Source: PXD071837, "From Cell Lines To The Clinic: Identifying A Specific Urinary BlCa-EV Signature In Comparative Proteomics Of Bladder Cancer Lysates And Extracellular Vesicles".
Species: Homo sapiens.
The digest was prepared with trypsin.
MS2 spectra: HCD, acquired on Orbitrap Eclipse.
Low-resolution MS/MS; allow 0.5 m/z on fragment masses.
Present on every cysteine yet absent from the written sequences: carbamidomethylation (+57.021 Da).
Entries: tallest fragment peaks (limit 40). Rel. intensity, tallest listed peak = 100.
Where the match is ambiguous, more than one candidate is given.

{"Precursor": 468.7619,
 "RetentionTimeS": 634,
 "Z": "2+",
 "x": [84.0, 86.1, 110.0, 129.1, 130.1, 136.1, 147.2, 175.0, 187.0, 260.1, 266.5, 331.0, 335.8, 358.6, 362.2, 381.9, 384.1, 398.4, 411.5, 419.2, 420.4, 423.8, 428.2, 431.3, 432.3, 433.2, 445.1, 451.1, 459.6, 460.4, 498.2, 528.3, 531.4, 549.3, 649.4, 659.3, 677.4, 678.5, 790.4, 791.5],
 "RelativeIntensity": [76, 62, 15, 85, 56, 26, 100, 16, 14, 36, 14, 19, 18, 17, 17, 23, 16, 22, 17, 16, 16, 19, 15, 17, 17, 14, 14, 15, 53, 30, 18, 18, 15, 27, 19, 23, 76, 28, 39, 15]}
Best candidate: VYREELK
Assignment confidence: 0.60
Other candidates: other, 0.40
Interpreted peaks:
86.1: immonium L/I
129.1: y1-H2O
136.1: immonium Y
147.2: y1
260.1: y2
419.2: b3
459.6: precursor-H2O++
659.3: b5-H2O
677.4: b5
678.5: b5 isotope
790.4: b6
791.5: b6 isotope